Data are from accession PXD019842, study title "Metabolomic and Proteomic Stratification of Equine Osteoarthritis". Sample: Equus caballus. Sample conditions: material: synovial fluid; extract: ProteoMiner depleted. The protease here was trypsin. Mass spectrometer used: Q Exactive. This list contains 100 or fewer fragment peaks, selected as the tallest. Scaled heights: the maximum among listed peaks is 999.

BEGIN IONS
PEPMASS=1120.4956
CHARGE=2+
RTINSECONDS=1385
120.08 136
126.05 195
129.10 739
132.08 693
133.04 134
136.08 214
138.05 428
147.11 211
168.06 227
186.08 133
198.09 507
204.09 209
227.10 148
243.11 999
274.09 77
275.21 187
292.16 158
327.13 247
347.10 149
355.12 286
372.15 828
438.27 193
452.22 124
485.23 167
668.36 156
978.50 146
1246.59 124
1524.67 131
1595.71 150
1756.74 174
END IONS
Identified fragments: 120.08 = imm(F) | 129.10 = y1-H2O | 133.04 = imm(C(cam)) | 136.08 = imm(Y) | 147.11 = y1 | 243.11 = b2 | 275.21 = y2 | 292.16 = int YK | 347.10 = int C[+57.0215]AD | 355.12 = b3-NH3 | 372.15 = b3 | 438.27 = y3 | 485.23 = b4 | 668.36 = y5 | 1246.59 = y10 | 1524.67 = y12 | 1595.71 = y13
Top hit: [+57.0215]-GQELC[+57.0215]ADYSENTFTEYKK
Confidence: 65%
Alternative assignments: n/a
Neutral mass: 2238.977 Da